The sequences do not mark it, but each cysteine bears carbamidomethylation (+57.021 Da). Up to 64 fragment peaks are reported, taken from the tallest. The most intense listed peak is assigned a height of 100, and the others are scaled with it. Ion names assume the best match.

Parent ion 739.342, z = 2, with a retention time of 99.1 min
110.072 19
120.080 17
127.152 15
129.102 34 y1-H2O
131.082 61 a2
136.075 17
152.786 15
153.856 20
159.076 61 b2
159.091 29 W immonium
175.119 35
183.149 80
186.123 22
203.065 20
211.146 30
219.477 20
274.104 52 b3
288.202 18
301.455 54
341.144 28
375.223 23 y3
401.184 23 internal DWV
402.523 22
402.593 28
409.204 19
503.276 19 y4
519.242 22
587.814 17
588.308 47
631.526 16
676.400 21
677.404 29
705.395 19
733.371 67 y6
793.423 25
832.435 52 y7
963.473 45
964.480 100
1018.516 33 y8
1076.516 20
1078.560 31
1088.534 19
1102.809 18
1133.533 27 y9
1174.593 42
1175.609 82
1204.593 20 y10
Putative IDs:
  SADADWVTEQLDK: secure, 99%
Chemical formula: C63H96N16O25
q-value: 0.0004
Precursor neutral mass: 1476.669 Da
Stretches of unproven order: S1-A2, T8-E9, L11-K13

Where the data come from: The sample was prepared from Sus scrofa domesticus. The proteins were cleaved with trypsin. Setup: Q Exactive HF, HCD.